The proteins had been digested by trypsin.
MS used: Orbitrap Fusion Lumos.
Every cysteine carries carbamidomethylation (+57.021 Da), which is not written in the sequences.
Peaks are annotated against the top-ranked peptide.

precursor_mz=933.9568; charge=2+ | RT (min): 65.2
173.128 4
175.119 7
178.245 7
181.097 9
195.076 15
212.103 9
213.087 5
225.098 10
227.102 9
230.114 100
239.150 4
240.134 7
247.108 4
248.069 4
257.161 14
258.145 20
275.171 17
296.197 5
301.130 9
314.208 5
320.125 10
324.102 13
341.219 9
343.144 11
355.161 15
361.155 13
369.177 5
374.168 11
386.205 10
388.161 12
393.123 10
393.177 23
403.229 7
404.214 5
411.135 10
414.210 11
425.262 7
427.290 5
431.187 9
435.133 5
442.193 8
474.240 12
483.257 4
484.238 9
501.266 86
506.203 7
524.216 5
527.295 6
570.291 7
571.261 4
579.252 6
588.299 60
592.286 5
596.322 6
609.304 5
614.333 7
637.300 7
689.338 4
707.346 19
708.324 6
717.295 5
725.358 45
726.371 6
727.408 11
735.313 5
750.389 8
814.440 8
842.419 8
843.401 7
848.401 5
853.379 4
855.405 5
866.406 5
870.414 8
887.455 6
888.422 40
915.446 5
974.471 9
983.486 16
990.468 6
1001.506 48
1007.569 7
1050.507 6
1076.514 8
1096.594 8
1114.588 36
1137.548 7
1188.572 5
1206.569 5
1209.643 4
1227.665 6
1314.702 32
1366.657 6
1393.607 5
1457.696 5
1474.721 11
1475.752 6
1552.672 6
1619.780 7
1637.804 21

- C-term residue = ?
  Lysine, K.

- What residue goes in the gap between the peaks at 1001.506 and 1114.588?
  Taking the difference yields 113.082, in agreement with leucine or isoleucine (L/I), residue mass 113.084.

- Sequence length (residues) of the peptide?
  The peptide has 15 residues.

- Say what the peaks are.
  230.114 is b2 | 501.266 is y4 | 588.299 is y5 | 1001.506 is y8 | 725.358 is y6 | 888.422 is y7 | 1114.588 is y9 | 1314.702 is y11 | 393.177 is b3 | 1637.804 is y13 | 258.145 is y2-NH3 | 707.346 is y6-H2O | 275.171 is y2 | 983.486 is y8-H2O | 355.161 is int(PEQ) | 257.161 is y2-H2O | 324.102 is int(YC) | 361.155 is int(CSL) | 474.240 is int(CSLI) | 388.161 is int(YHS) | 343.144 is int(CSL-H2O) | 393.123 is int(YCS-H2O) | 225.098 is int(HS) | 386.205 is y3-H2O | 411.135 is int(YCS) | 301.130 is int(YH) | 227.102 is int(PE) | 484.238 is y4-NH3 | 212.103 is b2-H2O | 442.193 is int(SPEQ) | 870.414 is y7-H2O | 570.291 is y5-H2O | 1619.780 is y13-H2O | 708.324 is y6-NH3 | 527.295 is int(ILYH) | 1227.665 is y10 | 1366.657 is b11 | 524.216 is int(YCSL) | 404.214 is y3 | 296.197 is int(SLI-H2O) | 735.313 is b6-H2O | 427.290 is int(SLIL) | 848.401 is b7-H2O | 213.087 is b2-NH3 | 314.208 is int(SLI) | 866.406 is b7 | 248.069 is int(CS) | 483.257 is y4-H2O

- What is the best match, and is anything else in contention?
  TQYCSLILYHSPEQK (0.99)

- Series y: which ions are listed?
  y2, y3, y4, y5, y6, y7, y8, y9, y10, y11 and y13.

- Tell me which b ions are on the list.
  b2, b3, b7 and b11.